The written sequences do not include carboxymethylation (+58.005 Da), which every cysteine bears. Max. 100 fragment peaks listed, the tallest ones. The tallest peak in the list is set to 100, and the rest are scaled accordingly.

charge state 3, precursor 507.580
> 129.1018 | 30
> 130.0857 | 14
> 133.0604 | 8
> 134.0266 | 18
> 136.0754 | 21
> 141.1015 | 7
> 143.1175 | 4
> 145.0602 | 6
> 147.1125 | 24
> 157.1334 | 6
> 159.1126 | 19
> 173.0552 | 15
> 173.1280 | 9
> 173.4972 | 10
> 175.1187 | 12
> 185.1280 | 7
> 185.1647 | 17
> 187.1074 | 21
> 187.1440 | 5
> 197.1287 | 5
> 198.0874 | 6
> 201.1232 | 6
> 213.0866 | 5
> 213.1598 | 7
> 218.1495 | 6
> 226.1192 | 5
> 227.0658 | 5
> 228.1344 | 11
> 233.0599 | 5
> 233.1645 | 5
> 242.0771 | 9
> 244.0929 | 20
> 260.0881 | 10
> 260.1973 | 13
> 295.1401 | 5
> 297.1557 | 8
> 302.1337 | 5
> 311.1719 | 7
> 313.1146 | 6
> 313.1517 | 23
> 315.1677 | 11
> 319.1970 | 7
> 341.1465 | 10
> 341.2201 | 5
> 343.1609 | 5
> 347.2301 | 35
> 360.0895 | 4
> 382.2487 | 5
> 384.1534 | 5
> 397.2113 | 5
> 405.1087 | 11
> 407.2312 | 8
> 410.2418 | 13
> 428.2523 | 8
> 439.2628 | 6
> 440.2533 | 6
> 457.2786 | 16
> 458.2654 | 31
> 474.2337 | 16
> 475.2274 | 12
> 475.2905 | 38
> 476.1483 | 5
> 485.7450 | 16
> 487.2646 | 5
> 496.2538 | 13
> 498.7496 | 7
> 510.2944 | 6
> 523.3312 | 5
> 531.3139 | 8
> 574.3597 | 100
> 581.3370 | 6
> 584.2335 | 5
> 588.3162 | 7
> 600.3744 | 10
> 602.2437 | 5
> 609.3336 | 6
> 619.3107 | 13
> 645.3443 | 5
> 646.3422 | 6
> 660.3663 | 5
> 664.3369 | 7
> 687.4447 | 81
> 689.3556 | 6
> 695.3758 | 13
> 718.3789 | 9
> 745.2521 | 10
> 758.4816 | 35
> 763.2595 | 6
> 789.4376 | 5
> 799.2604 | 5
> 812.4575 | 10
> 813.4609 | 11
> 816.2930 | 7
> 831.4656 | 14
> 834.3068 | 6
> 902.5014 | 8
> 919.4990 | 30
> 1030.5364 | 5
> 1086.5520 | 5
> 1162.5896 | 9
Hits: {"GDSVDQCALVQSIK": "99%"}
Chemical formula: C62H105N17O25S
Calculated mass: 1519.7188 Da
Explained intensity: 62%
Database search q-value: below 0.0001
Ion assignments:
129.1018,y1-18
130.0857,y1-17
145.0602,a2
147.1125,y1
157.1334,internal-AL-28
159.1126,internal-SV-28
173.0552,b2
173.1280,internal-SI-28
185.1280,internal-AL
185.1647,internal-LV-28
187.1074,internal-SV
201.1232,internal-SI
213.1598,internal-LV
228.1344,internal-VQ
233.0599,internal-CA
242.0771,b3-18
244.0929,internal-DQ
260.0881,b3
260.1973,y2
297.1557,internal-VQS-18
302.1337,internal-DSV
315.1677,internal-VQS
341.1465,b4-18
341.2201,internal-LVQ
343.1609,internal-VDQ
347.2301,y3
405.1087,internal-DQC
428.2523,internal-LVQS
457.2786,y4-18
458.2654,y4-17
475.2905,y4
476.1483,internal-DQCA
574.3597,y5
584.2335,b6-18
602.2437,b6
687.4447,y6
745.2521,b7-18
758.4816,y7
763.2595,b7
816.2930,b8-18
834.3068,b8
919.4990,y8
1030.5364,y9-17
1162.5896,y10

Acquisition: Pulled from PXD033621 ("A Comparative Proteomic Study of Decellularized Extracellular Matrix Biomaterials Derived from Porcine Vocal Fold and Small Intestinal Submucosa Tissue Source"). The biological material was derived from Sus scrofa. Recorded for this sample: material: vocal fold; treatment: decellularized. Proteins were proteolysed with trypsin. The experiment used Orbitrap Fusion as its mass spectrometer.